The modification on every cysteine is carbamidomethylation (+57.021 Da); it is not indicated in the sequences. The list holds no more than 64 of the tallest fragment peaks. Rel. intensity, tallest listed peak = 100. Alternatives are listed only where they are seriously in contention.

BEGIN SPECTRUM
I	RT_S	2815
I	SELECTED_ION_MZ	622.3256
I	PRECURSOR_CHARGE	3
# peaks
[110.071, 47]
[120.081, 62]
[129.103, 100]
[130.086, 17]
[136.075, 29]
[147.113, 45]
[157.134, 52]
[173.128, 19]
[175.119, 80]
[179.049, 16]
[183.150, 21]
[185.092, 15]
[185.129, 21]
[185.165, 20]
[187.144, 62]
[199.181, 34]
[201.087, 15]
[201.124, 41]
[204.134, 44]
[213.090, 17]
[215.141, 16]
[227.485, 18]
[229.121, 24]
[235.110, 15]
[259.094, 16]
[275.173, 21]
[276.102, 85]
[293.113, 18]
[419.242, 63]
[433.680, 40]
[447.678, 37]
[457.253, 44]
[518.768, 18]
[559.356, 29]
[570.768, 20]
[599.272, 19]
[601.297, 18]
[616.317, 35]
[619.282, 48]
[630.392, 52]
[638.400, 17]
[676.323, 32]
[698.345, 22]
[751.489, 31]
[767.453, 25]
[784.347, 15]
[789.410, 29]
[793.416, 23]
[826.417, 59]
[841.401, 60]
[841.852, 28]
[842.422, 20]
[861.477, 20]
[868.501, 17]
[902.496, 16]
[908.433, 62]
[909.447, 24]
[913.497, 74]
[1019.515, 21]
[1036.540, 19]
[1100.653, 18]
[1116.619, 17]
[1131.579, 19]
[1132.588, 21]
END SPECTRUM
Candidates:
1. ETKEEVLKDFEELAGK - very likely
Modifications: none
Elemental formula: C82H133N19O30
Explained intensity: 27%
Cleavages seen: 6 of 15
Species: Bos taurus
Precursor neutral mass: 1863.955 Da
Residues the ladder does not order: E1-L7, F10-L13
Fragment ions:
imm(F): 120.08
y1-H2O: 129.10
y1-NH3: 130.09
y1: 147.11
y2: 204.13
b2-H2O: 213.09
y3: 275.17
y9^2+: 518.77
b5-H2O: 599.27
b10-H2O^2+: 601.30
precursor-H2O^3+: 616.32
b6-H2O: 698.35
y7: 793.42
y8: 908.43
y9-NH3: 1019.52
y9: 1036.54
y10-NH3: 1132.59

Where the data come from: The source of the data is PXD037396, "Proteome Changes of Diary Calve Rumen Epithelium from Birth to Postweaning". The sample originates from Bos taurus. Experimental condition: strain: Holstein; material: rumen epithelium. The proteins were cleaved with trypsin. Fragmentation was carried out by HCD, with Q Exactive HF as the instrument.